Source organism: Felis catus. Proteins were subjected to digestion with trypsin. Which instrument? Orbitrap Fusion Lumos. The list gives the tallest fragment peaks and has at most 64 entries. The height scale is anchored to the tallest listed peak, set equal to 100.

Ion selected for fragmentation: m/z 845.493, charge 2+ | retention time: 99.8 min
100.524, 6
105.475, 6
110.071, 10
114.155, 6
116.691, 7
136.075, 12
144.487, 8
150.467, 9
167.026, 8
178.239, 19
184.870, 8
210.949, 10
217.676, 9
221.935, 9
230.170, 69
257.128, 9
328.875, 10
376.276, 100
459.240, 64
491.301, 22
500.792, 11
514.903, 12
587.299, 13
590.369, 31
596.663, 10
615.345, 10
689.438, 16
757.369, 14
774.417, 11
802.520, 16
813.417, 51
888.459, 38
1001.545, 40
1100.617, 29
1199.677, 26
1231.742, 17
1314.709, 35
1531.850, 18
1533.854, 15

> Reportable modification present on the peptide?
Yes. To report: a TMT 6/10/11-plex tag on the N-terminus and a TMT 6/10/11-plex tag on K12.

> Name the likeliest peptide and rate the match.
[TMT6plex]-GGDQTSLLVVDK[TMT6plex]
Reliability: 99%
Not ruled out: none found

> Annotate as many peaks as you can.
230.170 intact tag
376.276 y1+
459.240 b3+
491.301 y2+
587.299 b4+
590.369 y3+
689.438 y4+
757.369 b6-H2O+
802.520 y5+
888.459 b7+
1001.545 b8+
1100.617 b9+
1199.677 b10+
1231.742 y9+
1314.709 b11+